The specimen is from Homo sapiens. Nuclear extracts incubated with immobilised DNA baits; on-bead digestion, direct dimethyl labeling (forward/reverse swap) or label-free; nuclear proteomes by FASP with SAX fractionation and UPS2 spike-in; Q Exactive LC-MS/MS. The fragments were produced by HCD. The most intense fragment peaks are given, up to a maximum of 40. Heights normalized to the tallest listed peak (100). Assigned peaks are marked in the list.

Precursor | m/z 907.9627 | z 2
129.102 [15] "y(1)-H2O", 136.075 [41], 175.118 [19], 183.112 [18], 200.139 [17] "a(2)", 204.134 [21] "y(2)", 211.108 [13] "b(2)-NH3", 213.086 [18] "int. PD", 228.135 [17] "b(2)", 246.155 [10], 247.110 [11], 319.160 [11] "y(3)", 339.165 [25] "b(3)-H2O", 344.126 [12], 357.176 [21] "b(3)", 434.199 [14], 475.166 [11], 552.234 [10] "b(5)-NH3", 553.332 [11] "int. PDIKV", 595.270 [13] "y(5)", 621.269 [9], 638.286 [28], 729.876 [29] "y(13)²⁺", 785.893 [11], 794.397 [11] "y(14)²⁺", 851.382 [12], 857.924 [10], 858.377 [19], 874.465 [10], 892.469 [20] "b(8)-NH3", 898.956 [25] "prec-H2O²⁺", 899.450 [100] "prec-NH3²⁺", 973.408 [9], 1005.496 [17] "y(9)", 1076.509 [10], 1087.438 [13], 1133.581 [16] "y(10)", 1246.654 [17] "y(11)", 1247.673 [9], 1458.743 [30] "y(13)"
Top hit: QVEPDIKVPVDEFDGK - 99%
Theoretical neutral mass: 1813.9098 Da
Matched intensity: 62%
Protein: ATP-dependent RNA helicase DDX1 (DDX1, Q92499)
Order taken from the database: Q1-V2, P4-D5, V8-D11, E12-F13, G15-K16